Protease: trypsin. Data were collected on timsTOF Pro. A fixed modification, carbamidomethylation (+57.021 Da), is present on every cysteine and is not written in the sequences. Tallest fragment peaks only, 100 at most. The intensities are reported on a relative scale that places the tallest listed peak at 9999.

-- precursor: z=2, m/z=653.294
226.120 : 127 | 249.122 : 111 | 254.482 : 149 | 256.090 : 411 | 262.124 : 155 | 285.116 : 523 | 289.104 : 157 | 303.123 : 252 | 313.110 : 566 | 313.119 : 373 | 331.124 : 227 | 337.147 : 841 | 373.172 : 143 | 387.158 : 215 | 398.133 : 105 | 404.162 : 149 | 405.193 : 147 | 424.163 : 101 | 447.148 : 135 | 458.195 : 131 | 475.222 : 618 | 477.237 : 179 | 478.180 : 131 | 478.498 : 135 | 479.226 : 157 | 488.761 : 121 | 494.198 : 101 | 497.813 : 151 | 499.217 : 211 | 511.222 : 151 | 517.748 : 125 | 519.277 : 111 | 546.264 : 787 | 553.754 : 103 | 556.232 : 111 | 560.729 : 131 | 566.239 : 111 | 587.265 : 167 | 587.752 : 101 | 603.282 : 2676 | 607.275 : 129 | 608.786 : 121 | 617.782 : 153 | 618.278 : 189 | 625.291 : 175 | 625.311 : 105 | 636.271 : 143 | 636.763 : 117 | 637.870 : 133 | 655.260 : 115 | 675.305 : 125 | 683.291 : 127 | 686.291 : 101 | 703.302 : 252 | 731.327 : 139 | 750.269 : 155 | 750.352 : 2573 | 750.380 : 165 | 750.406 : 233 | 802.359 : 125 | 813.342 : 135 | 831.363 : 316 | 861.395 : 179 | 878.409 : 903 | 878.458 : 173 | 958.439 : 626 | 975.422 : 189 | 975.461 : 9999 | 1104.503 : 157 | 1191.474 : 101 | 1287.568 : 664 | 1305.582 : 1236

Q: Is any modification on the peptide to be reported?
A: No, none.

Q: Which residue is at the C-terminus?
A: Arginine, R.

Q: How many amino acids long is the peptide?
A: It has 13 residues.

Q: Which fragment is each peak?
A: 475.222 -> y4 | 546.264 -> y5 +A | 603.282 -> y6 +G | 750.352 -> y7 +F | 878.409 -> y8 +Q | 975.461 -> y9 +P | 1104.503 -> y10 +E | 331.124 -> b4 | 556.232 -> b6 +PQ | 703.302 -> b7 +F | 831.363 -> b9 +GA | 387.158 -> y3-NH3 | 458.195 -> y4-NH3 | 958.439 -> y9-NH3 | 479.226 -> y9-H2O++ | 587.265 -> y11-H2O++ | 587.752 -> y11-NH3++ | 313.110 -> b4-H2O | 675.305 -> a7 | 1305.582 -> precursor | 226.120 -> int(PQ)

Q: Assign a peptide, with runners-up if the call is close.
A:
1) GGSEPQFGAANDR (confidence 99%)

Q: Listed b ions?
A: b4, b6, b7 and b9.